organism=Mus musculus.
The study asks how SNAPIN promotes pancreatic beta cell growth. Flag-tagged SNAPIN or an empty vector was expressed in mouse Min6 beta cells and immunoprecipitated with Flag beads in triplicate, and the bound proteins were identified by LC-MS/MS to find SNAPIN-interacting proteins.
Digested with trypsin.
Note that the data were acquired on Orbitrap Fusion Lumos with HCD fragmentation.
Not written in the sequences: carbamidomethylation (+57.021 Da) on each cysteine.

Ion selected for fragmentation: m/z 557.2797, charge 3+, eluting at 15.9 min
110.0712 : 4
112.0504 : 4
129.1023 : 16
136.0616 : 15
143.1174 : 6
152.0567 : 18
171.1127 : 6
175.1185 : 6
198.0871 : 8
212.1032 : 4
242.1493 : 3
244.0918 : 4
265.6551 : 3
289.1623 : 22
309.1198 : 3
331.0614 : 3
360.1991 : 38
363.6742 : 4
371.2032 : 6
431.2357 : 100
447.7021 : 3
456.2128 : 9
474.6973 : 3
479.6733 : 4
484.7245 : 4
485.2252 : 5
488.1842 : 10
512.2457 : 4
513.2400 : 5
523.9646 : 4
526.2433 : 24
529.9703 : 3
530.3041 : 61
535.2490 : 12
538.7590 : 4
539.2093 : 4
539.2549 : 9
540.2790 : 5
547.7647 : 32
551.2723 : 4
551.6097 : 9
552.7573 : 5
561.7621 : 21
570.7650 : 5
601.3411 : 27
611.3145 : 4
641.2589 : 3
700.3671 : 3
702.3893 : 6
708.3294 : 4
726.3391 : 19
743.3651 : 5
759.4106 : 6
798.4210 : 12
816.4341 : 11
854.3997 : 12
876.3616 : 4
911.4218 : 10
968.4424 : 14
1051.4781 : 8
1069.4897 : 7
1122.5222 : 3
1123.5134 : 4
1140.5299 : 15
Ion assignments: 143.1174 [internal AV-CO] | 171.1127 [internal AV] | 175.1185 [y1] | 242.1493 [internal AVA] | 244.0918 [internal DQ] | 265.6551 [y6²⁺] | 289.1623 [y3] | 360.1991 [y4] | 363.6742 [b7²⁺] | 371.2032 [y9-H2O²⁺] | 431.2357 [y5] | 447.7021 [b9-NH3²⁺] | 456.2128 [b9²⁺] | 484.7245 [b10²⁺] | 526.2433 [b11-H2O²⁺] | 530.3041 [y6] | 535.2490 [b11²⁺] | 540.2790 [b5] | 551.2723 [precursor-H2O³⁺] | 551.6097 [precursor-NH3³⁺] | 561.7621 [b12-H2O²⁺] | 570.7650 [b12²⁺] | 601.3411 [y7] | 611.3145 [b6] | 702.3893 [y8] | 708.3294 [b7-H2O] | 726.3391 [b7] | 759.4106 [y9] | 798.4210 [y10-H2O] | 816.4341 [y10] | 854.3997 [b8] | 911.4218 [b9] | 968.4424 [b10] | 1051.4781 [b11-H2O] | 1069.4897 [b11] | 1122.5222 [b12-H2O] | 1140.5299 [b12]
Peptide: KGPQEADQGGTAVAAGGR
P(correct): 99%
Modifications: none; Monoisotopic mass: 1668.8180 Da; Protein match: Chromosome transmission fidelity protein 18 homolog (Chtf18, Q8BIW9); Protein's organism: Mus musculus; Neutral mass: 1668.817 Da; Stretches of unproven order: K1-E5